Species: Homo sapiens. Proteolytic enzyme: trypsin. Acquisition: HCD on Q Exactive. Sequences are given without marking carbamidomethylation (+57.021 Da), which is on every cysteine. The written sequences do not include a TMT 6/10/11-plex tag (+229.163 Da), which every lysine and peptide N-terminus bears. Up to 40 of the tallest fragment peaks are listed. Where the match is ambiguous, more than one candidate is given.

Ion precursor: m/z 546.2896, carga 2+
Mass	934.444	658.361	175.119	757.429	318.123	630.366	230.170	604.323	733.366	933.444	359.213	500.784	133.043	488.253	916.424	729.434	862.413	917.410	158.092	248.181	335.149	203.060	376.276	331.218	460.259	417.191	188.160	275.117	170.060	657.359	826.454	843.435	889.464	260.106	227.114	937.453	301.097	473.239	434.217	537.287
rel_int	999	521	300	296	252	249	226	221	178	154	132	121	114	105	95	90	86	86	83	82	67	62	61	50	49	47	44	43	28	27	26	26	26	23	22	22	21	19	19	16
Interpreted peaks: 175.119 [y1 +R] | 335.149 [y2 +C] | 434.217 [y3 +V] | 604.323 [y5 +GL] | 733.366 [y6 +E] | 359.213 [b1 +E] | 488.253 [b2 +E] | 658.361 [b4 +GL] | 757.429 [b5 +V] | 158.092 [y1-NH3] | 318.123 [y2-NH3] | 417.191 [y3-NH3] | 331.218 [a1] | 460.259 [a2] | 630.366 [a4] | 729.434 [a5] | 537.287 [precursor-H2O++] | 260.106 [internal-VC] | 133.043 [imm. C(cam)] | 230.170 [intact tag]
Likeliest peptide: EEGLVCR, probability 0.98
PTMs: only the fixed ones | Chemical formula: C42[13C]4H79N12[15N]O15S | Precursor mass error: +0.2 ppm | Cleavages seen: 5 of 6 | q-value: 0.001